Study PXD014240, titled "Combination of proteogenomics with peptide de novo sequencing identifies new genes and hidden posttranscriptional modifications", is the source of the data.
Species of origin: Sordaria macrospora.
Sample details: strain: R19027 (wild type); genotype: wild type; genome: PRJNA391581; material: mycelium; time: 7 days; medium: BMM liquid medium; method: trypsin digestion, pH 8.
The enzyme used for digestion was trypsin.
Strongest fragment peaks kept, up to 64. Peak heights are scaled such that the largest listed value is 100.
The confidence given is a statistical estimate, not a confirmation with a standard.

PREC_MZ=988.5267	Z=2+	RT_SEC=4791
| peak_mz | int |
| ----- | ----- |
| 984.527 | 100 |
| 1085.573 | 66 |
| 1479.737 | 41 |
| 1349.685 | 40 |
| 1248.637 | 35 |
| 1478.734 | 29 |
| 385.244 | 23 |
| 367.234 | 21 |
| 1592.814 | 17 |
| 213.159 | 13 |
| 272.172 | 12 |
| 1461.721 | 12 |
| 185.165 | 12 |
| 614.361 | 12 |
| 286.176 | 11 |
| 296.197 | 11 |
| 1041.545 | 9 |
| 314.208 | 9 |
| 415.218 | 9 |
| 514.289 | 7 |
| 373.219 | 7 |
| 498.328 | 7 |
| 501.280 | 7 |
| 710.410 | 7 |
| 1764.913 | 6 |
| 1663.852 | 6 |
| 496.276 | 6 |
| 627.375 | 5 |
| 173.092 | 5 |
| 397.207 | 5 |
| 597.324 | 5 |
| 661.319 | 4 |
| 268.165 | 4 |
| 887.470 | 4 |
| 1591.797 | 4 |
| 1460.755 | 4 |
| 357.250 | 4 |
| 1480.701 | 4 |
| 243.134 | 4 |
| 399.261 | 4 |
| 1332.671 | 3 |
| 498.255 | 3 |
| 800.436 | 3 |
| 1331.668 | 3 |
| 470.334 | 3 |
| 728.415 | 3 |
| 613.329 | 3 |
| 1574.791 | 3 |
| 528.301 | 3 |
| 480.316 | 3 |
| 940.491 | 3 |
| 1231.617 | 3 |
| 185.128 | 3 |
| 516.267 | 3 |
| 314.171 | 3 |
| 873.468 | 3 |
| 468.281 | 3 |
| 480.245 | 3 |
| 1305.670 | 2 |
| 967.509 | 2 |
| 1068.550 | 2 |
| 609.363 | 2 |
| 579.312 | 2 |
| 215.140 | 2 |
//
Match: VITALETYTPSWLQTPR 99%
Mods: none
Molecular formula: C91H142N22O27
Mass error: -1.3 ppm
Share of listed intensity explained: 83%
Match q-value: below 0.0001
Protein's organism: Sordaria macrospora
Neutral mass: 1975.039 Da
Stretches of unproven order: V1-I2, P16-R17
Labelled peaks:
173.092	internal TA
185.128	internal AL
185.165	a2
213.159	b2
215.140	internal IT
243.134	internal LE
268.165	internal ITA-H2O
272.172	y2
286.176	internal ITA
296.197	b3-H2O
314.171	internal ALE
314.208	b3
357.250	a4
367.234	b4-H2O
373.219	y3
385.244	b4
399.261	internal ITAL
415.218	internal TALE
470.334	a5
480.316	b5-H2O
498.328	b5
501.280	y4
609.363	b6-H2O
614.361	y5
627.375	b6
710.410	b7-H2O
728.415	b7
800.436	y6
873.468	b8-H2O
887.470	y7
967.509	y8-NH3
984.527	y8
1068.550	y9-NH3
1085.573	y9
1231.617	y10-NH3
1248.637	y10
1331.668	y11-H2O
1332.671	y11-NH3
1349.685	y11
1478.734	y12
1479.737	y12 iso1
1574.791	y13-NH3
1591.797	y13